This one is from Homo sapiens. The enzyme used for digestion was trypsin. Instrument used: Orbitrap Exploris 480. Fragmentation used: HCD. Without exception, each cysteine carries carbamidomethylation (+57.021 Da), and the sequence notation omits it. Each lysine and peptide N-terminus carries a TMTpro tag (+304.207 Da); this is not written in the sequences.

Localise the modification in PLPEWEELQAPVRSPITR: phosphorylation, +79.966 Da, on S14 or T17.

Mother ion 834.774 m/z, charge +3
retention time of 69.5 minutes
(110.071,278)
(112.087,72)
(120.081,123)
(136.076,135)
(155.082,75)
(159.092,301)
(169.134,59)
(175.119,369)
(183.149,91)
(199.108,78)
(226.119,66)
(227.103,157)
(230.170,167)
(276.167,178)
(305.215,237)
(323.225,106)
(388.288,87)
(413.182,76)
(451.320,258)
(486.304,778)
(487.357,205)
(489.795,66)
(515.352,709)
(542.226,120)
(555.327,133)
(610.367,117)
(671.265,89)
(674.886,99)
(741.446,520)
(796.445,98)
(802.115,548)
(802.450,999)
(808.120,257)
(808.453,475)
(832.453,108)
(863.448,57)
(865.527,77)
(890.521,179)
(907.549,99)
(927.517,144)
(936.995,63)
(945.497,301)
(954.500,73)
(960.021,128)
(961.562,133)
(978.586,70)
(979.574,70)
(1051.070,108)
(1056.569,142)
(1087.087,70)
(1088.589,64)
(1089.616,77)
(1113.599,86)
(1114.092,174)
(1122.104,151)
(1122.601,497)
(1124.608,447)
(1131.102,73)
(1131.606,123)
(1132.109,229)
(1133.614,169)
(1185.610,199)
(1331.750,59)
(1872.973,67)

Modified at S14: PLPEWEELQAPVRS(ph)PITR. The signal assigned to y2 at 276.167 and y4 at 486.304 is compatible with S14 and not with T17.

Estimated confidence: near certain, 99%
Peaks accounted for: y1 175.119, y2 276.167, y4 486.304, b2 515.352, b4 741.446, b6 1056.569, b7 1185.610, y5-H3PO4 555.327, y8-H3PO4 907.549, y9-H3PO4 978.586, y9-H3PO4(2+) 489.795, y11-H3PO4(2+) 610.367, y12-H3PO4(2+) 674.886, y14-H3PO4(2+) 832.453, y16-H3PO4(2+) 945.497, b14-H3PO4(2+) 960.021, a2 487.357, prec-H3PO4(3+) 802.115, int(PE-CO) 199.108, int(PE) 227.103, int(PEW) 413.182, int(PEWE) 542.226, int(PEWEE) 671.265, Imm-R-NH3 112.087, Imm-W 159.092, cleaved tag 305.215, prec-H3PO4(3+) 13C 802.450